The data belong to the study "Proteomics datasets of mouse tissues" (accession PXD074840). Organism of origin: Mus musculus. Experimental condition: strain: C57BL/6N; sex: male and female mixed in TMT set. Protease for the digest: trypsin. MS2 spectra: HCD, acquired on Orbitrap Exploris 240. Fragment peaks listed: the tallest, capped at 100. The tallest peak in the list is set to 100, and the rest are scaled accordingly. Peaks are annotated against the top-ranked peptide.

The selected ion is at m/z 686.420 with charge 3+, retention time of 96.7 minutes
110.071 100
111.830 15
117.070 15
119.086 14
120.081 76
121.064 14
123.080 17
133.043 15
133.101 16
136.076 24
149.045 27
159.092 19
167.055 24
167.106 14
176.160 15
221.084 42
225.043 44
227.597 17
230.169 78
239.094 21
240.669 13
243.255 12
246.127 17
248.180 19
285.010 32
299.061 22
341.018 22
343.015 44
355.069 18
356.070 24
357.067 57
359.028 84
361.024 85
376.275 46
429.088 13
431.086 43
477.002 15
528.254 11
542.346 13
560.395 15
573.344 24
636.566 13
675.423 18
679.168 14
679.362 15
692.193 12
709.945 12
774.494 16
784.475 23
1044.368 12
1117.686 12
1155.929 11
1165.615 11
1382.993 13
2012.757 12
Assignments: 230.17: tag ion, 376.28: y1, 784.48: b5, 675.42: y4, 774.49: y5, 133.04: immonium C(cam), 560.40: y3, 542.35: b3
Candidates, best first:
1. [TMT6plex]-AQIIELLC[Carbamidomethyl]IVDALK[TMT6plex] [0.90]
Modified residues: a TMT 6/10/11-plex tag on the N-terminus, carbamidomethylation on C8 and a TMT 6/10/11-plex tag on K14
Molecular formula: C88[13C]8H167N19[15N]2O25S
Calculated mass: 2056.2372 Da
Explained intensity: 16%
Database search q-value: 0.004
From protein: CD2-associated protein (Cd2ap, Q9JLQ0)
Residues: 586-599
Organism: Mus musculus
Observed mass: 2056.238 Da